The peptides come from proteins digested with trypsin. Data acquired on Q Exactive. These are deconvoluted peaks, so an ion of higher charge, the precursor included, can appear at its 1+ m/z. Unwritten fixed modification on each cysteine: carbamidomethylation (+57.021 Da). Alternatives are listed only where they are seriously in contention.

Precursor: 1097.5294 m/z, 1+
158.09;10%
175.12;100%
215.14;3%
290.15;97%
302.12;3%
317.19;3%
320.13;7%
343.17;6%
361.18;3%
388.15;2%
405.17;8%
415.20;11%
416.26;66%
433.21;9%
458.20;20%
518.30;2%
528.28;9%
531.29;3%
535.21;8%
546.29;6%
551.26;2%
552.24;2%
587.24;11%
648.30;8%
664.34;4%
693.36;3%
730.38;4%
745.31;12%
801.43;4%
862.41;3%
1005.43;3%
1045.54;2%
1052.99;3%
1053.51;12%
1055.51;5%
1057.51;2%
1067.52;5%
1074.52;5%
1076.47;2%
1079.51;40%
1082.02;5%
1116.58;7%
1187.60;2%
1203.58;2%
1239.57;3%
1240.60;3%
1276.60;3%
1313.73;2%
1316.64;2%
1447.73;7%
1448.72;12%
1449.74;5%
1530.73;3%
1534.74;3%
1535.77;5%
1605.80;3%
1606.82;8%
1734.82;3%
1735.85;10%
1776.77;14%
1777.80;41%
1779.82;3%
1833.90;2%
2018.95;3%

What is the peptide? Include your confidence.
SMTLLFDDR (near certain, 99%)

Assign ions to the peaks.
175.12 [y1+], 215.14 [int(TL)], 290.15 [y2+], 320.13 [b3+], 405.17 [y3+], 415.20 [b4-H2O+], 433.21 [b4+], 518.30 [a5+], 528.28 [b5-H2O+], 535.21 [y4-NH3+], 546.29 [b5+], 552.24 [y4+], 648.30 [y5-NH3+], 693.36 [b6+], 1079.51 [precursor-H2O+]

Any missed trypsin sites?
There are none.

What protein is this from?
VWFA domain-containing protein (NEMVEDRAFT_v1g242423, A7S2L7), residues 81 to 89.